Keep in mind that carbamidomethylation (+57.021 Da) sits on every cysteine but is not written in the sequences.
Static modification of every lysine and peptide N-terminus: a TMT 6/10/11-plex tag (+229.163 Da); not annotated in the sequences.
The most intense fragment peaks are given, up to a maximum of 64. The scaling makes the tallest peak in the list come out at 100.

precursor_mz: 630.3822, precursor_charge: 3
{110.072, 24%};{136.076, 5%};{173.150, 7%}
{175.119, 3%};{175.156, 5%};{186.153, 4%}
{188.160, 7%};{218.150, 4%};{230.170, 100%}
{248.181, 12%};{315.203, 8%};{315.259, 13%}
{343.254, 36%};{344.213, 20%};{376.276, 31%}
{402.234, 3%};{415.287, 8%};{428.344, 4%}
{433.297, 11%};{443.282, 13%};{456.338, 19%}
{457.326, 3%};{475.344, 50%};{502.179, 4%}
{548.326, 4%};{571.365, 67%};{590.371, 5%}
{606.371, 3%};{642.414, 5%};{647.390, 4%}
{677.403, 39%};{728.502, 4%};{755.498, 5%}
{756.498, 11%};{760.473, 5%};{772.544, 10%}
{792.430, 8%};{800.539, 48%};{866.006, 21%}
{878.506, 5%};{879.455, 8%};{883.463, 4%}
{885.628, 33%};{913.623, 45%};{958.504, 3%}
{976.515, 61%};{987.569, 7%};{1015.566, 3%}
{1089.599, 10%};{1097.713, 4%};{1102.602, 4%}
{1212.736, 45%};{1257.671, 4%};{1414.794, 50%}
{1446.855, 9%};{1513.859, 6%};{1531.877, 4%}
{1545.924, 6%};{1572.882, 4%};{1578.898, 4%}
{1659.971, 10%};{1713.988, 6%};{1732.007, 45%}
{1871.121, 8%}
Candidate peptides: {"NVKLPSDSDVK": "99%"}
Elemental formula: C75[13C]12H148N17[15N]3O25 | Order not fixed by the main ion series: none
Interpreted peaks: 230.170 (cleaved tag) | 976.515 (y7) | 475.344 (y2) | 1414.794 (b9) | 800.539 (b3) | 1212.736 (b7) | 913.623 (b4) | 677.403 (y4) | 885.628 (a4) | 376.276 (y1) | 344.213 (b1) | 443.282 (b2) | 772.544 (a3) | 1089.599 (y8) | 1446.855 (y9) | 792.430 (y5) | 415.287 (a2) | 879.455 (y6) | 1545.924 (y10) | 1513.859 (b10) | 590.371 (y3) | 1097.713 (b6) | 502.179 (internal PSDSD) | 958.504 (y7-18)

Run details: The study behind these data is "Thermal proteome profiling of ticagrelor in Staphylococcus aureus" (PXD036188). Material from Staphylococcus aureus was analysed. Sample details: tmt mix: ticagrelor doses and temperatures (2D thermal proteome profiling). Digestion enzyme: trypsin. Analysis was carried out on Q Exactive.